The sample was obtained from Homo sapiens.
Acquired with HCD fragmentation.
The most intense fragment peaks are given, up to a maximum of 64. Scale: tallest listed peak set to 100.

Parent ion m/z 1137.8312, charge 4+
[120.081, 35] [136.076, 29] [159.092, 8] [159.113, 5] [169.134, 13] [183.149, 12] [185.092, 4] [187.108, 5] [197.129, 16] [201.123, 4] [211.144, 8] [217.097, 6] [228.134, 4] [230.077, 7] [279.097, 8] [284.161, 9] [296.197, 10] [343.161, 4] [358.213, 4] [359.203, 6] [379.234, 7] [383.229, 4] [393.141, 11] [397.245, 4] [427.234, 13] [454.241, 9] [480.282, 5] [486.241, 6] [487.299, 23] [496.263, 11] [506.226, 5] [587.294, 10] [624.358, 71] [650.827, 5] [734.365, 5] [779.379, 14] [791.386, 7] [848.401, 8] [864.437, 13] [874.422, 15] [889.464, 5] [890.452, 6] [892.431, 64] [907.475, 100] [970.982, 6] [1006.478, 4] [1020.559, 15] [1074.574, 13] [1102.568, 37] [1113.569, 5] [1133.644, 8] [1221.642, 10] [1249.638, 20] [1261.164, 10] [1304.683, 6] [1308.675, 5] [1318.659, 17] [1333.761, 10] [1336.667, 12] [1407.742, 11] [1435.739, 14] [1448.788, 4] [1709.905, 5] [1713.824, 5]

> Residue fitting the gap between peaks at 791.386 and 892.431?
The two peaks differ by 101.045; this matches threonine (T), residue mass 101.048.

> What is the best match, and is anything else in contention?
1) [Gln->pyro-Glu]-QYVGRFGTPLFSVYDNLSPVVTTWQNFDSLLIPADHPSRK - 99%

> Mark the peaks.
120.081 -> F immonium; 136.076 -> Y immonium; 159.092 -> W immonium; 159.113 -> int SV-CO; 169.134 -> int PV-CO; 183.149 -> int PL-CO; 185.092 -> int SP; 187.108 -> int SV; 197.129 -> int PV; 201.123 -> int LS; 211.144 -> int PL; 228.134 -> int NL; 230.077 -> int DN; 279.097 -> int YD; 284.161 -> int SPV; 296.197 -> int PVV; 343.161 -> int DNL; 358.213 -> int PLF; 383.229 -> int SPVV; 393.141 -> int YDN; 397.245 -> int LSPV; 454.241 -> y8 2+; 486.241 -> b9-H2O 2+; 487.299 -> y4; 506.226 -> int YDNL; 587.294 -> b5; 624.358 -> y5; 734.365 -> b6; 791.386 -> b7; 864.437 -> a8; 874.422 -> b8-H2O; 889.464 -> y8-H2O; 890.452 -> y8-NH3; 892.431 -> b8; 907.475 -> y8; 970.982 -> b17 2+; 1020.559 -> y9; 1074.574 -> a10; 1102.568 -> b10; 1113.569 -> y19 2+; 1133.644 -> y10; 1221.642 -> a11; 1249.638 -> b11; 1261.164 -> y22 2+; 1304.683 -> y23 2+; 1308.675 -> a12; 1318.659 -> b12-H2O; 1333.761 -> y12; 1336.667 -> b12; 1407.742 -> a13; 1435.739 -> b13; 1448.788 -> y13; 1709.905 -> y15; 1713.824 -> b15

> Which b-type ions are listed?
b5, b6, b7, b8, b10, b11, b12, b13, b15 and b17.

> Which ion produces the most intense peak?
The ion y8 gives the peak at m/z 907.475; it corresponds to the last 8 residues (PADHPSRK), charge 1+.